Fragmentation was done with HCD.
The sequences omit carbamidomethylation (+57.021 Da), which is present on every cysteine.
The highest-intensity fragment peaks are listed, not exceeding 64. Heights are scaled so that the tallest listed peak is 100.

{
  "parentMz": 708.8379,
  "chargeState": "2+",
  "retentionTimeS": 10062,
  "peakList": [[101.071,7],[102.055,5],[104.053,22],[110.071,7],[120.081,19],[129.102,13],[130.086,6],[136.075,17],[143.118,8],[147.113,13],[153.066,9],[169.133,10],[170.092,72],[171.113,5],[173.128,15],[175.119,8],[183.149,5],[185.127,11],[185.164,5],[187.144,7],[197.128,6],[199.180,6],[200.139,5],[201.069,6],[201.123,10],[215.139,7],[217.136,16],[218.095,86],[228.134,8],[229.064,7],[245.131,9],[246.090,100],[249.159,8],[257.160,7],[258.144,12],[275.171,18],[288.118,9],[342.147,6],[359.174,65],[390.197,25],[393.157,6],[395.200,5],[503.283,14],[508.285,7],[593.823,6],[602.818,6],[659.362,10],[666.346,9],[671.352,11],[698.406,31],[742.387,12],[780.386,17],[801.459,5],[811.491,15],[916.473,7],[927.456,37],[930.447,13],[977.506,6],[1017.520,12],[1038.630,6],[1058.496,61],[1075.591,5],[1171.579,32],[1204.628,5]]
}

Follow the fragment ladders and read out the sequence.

The precursor is at m/z 708.8379, its charge is 2+, and its neutral mass is 1415.661 Da.

y ladder as read from the C-terminus, with water plus a proton (19.018) as the base:
y1 147.113: +128.095 = K
y2 275.171: +128.058 = Q
y3 390.197: +115.026 = D
y4 503.283: +113.086 = L/I
y5 666.346: +163.063 = Y
y6 780.386: +114.040 = N
y7 927.456: +147.070 = F
y8 1058.496: +131.040 = M
y9 1171.579: +113.083 = L/I
MH+ exceeds the last y ion by 245.09, corresponding to perhaps M + N (order unknown)

The b ions, taken from the N-terminus, build up from a proton (1.007):
b2 246.090: +245.083 = perhaps M + N (order unknown)
b3 359.174: +113.084 = L/I

Reading, N- to C-terminus: [245.083 Da]LMFNYLDQK (unresolved stretches are given as masses). L = Leu or Ile.

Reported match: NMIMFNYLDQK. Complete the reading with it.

NM accounts for the 245.083 gap (calc. 245.083).
Total: 1415.658 Da calculated, 1415.661 Da from the precursor.

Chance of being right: 0.99
Ions assigned:
* 246.090 = b2
* 218.095 = a2
* 359.174 = b3
* 1058.496 = y8
* 927.456 = y7
* 1171.579 = y9
* 390.197 = y3
* 104.053 = imm. M
* 120.081 = imm. F
* 275.171 = y2
* 780.386 = y6
* 136.075 = imm. Y
* 217.136 = int MI-CO
* 503.283 = y4
* 147.113 = y1
* 129.102 = y1-H2O
* 258.144 = y2-NH3
* 666.346 = y5
* 245.131 = int MI
* 101.071 = imm. Q
* 257.160 = y2-H2O
* 229.064 = b2-NH3
* 130.086 = y1-NH3
* 342.147 = b3-NH3
* 393.157 = int MFN